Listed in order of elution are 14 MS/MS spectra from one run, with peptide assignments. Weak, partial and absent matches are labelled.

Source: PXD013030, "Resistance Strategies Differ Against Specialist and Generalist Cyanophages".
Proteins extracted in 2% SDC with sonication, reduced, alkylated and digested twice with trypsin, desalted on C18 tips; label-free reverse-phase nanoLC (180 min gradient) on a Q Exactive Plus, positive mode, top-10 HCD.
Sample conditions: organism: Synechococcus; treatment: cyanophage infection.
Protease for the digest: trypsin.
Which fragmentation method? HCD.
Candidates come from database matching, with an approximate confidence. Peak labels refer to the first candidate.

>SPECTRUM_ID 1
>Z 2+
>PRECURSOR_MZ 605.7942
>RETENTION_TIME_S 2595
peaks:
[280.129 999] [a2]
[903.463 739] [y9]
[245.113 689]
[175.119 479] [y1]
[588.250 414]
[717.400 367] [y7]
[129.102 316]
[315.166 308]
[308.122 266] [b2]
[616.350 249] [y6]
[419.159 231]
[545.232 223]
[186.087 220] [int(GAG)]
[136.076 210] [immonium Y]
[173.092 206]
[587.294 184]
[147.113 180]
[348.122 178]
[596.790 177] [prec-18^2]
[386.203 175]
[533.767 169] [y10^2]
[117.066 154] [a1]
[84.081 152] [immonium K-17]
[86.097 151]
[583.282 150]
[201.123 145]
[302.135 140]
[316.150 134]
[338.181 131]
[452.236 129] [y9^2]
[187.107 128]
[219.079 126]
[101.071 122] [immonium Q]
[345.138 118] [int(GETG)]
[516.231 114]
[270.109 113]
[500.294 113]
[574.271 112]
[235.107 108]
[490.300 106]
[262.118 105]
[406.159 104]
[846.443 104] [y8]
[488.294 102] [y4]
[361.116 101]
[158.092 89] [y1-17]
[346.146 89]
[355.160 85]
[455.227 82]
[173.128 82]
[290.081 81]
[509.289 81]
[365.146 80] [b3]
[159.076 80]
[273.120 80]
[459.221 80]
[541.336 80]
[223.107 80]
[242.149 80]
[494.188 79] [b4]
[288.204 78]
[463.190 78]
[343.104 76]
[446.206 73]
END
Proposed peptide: (cam)-SYGETGAGQKR, 80%; or other, 20%

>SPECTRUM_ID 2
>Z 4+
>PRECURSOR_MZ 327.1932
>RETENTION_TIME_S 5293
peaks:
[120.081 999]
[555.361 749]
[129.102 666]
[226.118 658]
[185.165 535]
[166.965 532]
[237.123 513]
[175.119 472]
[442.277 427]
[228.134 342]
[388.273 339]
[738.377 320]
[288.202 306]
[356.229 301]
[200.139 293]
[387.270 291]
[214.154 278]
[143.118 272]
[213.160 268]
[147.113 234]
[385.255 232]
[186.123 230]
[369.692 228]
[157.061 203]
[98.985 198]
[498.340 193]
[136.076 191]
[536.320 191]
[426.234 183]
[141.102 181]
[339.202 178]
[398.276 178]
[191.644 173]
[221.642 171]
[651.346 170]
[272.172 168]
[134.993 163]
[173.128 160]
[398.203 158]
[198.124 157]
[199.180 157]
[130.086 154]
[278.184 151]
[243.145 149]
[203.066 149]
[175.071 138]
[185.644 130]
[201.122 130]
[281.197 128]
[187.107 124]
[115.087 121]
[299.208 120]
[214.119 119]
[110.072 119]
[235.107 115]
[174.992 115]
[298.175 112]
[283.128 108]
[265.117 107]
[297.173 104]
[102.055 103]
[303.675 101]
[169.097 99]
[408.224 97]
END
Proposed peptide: no peptide assigned

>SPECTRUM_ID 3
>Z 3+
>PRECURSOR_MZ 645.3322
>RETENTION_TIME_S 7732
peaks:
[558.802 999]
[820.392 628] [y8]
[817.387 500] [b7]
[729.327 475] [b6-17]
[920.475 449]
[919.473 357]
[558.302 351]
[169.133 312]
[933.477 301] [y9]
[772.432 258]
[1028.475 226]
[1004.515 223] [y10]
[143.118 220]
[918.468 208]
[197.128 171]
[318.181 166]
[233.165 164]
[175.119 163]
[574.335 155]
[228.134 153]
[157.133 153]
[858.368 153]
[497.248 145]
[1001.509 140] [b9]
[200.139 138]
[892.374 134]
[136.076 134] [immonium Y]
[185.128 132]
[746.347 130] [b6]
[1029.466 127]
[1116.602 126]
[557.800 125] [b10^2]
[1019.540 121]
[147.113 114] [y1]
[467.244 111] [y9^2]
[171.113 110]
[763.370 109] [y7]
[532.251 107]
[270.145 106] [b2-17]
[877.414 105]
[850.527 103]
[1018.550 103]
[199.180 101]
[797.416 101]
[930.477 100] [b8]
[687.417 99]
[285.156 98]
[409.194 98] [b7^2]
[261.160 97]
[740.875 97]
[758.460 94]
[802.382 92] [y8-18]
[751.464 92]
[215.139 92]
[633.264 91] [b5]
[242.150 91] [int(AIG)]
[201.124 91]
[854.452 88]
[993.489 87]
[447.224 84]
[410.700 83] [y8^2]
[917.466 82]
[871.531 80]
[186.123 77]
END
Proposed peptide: TK(cam)C(cam)DALAIAIGTSHGAYK, 30%; or (cam)-TKC(cam)DALAIAIGTSHGAYK, 5%; or other, 65%
The peaks do not settle the modification site.

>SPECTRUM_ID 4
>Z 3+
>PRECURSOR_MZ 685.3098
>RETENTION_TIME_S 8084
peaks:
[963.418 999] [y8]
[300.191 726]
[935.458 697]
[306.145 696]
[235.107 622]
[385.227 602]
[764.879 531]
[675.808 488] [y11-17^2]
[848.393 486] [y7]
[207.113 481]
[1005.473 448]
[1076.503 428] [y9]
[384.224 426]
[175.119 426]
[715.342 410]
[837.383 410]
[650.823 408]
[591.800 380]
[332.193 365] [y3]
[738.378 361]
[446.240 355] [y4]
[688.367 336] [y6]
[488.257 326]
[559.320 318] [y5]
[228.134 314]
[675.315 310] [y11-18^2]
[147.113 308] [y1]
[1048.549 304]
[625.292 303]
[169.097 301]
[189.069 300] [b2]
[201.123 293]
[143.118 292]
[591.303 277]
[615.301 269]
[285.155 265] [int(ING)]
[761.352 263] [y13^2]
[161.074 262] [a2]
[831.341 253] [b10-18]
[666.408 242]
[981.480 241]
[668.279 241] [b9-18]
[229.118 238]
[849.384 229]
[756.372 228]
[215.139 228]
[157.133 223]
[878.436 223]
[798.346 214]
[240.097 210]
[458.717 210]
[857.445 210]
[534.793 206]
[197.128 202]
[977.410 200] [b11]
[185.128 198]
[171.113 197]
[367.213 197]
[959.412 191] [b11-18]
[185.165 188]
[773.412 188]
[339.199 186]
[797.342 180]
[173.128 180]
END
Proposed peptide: GMAGTGGPGYQIDC(cam)EINGQK with an M+1 precursor, 99%

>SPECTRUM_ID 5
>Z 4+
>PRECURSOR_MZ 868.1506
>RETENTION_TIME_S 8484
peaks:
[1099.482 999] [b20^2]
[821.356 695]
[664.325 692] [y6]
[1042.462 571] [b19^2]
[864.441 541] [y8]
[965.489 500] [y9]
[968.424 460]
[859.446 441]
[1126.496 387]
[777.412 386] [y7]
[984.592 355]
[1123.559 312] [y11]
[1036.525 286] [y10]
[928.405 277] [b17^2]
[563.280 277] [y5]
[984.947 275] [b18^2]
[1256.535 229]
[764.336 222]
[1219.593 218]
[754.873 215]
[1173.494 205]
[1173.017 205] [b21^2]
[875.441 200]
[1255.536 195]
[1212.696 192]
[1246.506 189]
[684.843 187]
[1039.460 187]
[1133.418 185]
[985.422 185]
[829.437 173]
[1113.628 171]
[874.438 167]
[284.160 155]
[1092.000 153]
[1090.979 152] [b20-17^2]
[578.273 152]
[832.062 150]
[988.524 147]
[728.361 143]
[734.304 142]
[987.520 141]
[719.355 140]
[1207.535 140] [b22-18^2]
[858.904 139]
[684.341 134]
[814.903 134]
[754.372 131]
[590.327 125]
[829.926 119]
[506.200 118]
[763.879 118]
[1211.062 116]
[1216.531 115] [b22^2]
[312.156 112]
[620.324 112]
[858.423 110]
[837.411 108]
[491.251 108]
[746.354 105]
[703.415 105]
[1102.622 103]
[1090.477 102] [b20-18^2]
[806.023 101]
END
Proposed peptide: DTGNSVQLEDRHTDATDIDNFSATSITNNSTK with an M+2 precursor, 90%

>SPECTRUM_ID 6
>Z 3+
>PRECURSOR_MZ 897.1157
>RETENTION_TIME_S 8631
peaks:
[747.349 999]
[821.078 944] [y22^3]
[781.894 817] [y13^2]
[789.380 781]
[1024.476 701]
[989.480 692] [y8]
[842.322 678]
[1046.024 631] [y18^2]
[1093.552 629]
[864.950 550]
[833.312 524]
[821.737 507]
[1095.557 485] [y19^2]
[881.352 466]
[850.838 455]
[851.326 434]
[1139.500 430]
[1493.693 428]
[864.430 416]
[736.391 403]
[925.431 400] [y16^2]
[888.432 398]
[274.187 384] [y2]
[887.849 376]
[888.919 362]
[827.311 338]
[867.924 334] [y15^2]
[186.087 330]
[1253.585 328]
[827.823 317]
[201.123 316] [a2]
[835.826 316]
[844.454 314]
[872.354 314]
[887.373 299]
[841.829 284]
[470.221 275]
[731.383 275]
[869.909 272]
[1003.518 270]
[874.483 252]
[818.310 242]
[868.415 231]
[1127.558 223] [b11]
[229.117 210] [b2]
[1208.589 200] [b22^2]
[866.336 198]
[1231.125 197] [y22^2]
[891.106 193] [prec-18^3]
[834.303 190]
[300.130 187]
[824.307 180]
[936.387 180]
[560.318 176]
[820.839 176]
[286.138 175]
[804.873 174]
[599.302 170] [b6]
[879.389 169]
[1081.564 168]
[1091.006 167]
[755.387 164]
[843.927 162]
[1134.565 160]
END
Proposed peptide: VEN(deam)GVVIKDGDPIYLSADREDEVR, 85%; or other, 15%

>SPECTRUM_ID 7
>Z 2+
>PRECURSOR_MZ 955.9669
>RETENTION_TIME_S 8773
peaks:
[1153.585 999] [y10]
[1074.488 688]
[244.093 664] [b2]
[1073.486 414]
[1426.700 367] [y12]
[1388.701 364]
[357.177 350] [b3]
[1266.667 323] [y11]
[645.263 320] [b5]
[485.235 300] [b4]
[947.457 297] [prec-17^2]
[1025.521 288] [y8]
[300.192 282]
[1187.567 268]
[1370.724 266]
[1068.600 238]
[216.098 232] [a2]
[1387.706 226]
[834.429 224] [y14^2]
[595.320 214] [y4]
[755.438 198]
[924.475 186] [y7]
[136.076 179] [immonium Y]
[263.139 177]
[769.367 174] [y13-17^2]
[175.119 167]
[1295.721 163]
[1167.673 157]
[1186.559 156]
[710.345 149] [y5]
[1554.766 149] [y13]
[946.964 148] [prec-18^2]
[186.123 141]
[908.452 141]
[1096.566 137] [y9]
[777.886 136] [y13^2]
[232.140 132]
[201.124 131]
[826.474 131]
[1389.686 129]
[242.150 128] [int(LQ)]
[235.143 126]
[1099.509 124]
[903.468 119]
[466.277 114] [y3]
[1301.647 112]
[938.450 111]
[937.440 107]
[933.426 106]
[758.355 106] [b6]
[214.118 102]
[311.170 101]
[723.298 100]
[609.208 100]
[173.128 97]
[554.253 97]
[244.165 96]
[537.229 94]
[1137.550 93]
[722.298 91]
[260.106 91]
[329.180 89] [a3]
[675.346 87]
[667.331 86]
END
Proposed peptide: (cam)-GELQC(cam)IGATTLDEYRK, 70%; or other, 30%

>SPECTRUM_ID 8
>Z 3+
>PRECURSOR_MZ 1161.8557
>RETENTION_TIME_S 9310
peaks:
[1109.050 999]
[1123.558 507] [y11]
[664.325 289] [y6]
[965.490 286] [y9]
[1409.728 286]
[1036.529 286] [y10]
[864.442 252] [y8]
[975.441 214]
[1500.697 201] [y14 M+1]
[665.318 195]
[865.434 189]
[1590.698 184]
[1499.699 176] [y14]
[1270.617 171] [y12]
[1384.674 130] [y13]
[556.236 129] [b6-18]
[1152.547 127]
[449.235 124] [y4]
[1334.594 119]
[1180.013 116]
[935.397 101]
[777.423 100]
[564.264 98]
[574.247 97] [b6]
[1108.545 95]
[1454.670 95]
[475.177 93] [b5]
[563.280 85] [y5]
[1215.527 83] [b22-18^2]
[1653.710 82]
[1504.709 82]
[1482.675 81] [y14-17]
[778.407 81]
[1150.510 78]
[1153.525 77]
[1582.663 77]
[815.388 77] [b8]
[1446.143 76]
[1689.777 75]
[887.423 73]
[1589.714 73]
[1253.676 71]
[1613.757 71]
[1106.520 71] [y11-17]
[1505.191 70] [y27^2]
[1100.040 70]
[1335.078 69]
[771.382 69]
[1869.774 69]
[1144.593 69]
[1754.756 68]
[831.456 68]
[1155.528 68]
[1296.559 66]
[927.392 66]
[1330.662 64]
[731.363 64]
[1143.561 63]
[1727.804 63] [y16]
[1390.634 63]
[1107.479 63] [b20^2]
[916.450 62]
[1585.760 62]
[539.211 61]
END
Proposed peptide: DTGNSVQLEDRH(ox)TDATDIDNFSATSITNNSTK, 35%; or other, 65%

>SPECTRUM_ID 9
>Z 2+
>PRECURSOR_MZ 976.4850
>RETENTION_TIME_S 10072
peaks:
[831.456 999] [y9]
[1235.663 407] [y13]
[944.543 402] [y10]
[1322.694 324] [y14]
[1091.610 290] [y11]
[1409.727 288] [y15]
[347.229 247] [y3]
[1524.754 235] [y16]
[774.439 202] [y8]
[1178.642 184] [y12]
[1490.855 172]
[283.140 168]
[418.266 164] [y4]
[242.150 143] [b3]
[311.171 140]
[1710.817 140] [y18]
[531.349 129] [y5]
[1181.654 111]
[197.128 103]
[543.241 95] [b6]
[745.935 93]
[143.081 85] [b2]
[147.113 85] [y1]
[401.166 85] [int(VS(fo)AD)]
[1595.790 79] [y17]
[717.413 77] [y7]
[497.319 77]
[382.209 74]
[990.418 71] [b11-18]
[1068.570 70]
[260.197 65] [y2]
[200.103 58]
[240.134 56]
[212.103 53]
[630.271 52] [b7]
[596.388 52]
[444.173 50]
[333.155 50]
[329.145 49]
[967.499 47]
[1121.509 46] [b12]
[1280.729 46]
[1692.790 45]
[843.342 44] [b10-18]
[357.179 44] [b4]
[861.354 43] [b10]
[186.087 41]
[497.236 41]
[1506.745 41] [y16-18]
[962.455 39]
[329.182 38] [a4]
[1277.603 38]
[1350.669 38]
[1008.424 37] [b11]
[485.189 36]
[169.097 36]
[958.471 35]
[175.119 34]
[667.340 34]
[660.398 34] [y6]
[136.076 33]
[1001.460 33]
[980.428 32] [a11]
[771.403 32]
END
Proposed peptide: AAVS(fo)ADSSGSFIGGGELASLK, 85%; or other, 15%

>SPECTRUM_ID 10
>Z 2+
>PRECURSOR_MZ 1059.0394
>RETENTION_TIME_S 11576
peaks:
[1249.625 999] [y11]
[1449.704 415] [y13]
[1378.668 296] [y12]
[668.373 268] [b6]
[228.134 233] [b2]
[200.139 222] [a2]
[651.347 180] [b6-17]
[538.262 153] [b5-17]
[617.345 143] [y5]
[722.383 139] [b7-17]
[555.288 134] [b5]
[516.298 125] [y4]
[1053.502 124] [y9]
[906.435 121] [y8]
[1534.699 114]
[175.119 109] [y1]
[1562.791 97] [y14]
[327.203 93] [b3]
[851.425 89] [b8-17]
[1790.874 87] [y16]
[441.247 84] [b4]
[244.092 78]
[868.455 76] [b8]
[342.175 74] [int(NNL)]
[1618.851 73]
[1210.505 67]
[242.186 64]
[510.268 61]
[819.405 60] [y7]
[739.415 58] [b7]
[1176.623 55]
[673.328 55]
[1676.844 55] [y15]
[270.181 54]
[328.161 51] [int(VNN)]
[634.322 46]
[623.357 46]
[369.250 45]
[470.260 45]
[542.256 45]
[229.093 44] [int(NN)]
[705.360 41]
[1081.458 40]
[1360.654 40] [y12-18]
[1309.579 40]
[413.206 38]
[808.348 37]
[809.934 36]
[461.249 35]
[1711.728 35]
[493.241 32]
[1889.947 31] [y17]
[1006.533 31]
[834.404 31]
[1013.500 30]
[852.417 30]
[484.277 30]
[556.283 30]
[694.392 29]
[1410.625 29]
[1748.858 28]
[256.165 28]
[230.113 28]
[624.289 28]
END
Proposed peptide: (cam)-GIVNNLAEPVFSSDTPMIR, 50%; or other, 50%

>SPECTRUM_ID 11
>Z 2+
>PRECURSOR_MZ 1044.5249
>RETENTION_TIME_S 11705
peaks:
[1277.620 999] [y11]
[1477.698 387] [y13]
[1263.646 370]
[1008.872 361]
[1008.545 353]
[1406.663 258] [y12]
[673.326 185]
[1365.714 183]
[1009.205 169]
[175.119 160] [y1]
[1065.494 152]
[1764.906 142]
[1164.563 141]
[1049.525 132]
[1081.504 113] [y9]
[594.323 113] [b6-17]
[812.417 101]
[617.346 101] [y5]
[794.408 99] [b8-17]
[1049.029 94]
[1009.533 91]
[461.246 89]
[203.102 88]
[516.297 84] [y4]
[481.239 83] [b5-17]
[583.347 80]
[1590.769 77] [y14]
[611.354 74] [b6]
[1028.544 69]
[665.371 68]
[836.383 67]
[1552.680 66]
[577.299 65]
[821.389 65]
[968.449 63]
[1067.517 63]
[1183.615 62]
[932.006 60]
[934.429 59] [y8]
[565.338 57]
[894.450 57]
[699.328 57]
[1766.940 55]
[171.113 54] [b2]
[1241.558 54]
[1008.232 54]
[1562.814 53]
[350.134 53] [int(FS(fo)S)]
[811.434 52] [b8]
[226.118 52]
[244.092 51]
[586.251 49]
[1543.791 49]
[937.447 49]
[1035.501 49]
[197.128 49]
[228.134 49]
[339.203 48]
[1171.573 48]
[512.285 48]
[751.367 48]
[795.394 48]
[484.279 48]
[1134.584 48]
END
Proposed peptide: GIVNNLAEPVFS(fo)SDTPMIR, 45%; or GIVNNLAEPVFSS(fo)DTPMIR, 45%
The peaks do not settle the modification site.

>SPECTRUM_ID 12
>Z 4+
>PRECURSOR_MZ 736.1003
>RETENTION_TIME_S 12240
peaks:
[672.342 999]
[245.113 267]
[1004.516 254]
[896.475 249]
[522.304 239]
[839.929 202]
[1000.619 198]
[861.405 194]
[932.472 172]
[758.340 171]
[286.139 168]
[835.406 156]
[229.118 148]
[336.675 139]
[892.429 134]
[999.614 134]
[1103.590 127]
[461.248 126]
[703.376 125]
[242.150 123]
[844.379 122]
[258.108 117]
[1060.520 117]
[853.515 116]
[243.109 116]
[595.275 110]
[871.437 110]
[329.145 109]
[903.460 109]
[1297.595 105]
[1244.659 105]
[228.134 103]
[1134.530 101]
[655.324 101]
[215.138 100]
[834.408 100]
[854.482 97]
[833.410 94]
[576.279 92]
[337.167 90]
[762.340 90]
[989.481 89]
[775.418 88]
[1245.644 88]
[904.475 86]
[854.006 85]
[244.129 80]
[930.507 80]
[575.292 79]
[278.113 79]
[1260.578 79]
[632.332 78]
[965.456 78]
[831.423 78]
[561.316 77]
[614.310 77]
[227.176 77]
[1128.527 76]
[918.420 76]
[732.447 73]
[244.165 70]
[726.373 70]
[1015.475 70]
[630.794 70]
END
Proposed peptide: none found

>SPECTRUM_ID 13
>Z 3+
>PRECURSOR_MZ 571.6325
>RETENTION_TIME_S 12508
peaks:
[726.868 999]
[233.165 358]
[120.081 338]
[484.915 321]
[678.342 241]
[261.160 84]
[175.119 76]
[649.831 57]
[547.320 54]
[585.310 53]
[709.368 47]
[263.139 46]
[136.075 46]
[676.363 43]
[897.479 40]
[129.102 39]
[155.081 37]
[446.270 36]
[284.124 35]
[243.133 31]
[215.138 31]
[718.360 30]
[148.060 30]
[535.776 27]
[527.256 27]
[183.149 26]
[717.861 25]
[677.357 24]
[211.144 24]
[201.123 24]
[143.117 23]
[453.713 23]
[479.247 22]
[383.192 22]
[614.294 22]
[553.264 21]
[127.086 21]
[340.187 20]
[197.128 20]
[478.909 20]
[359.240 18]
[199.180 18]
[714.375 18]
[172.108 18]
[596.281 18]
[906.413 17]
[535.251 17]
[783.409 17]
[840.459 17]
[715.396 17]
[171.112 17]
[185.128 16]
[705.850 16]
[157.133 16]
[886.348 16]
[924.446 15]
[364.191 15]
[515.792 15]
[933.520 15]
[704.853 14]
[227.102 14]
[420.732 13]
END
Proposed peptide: none found

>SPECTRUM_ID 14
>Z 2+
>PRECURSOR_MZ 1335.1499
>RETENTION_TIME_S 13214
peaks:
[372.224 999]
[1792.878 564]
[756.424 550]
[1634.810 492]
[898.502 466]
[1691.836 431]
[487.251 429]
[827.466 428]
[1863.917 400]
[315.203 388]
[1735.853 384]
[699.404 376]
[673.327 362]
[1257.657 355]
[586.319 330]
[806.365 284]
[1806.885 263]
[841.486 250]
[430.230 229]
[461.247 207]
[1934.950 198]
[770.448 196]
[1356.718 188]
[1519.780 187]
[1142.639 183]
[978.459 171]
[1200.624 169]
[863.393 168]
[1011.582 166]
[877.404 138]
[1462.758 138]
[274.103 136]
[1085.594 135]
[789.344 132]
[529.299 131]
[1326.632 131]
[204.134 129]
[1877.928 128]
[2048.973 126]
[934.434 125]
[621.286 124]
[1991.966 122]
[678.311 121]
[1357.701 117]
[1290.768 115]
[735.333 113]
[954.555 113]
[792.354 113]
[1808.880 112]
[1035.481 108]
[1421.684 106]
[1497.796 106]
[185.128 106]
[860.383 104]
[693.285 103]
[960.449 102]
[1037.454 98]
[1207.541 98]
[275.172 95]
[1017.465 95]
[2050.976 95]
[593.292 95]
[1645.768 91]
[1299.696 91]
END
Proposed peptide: none found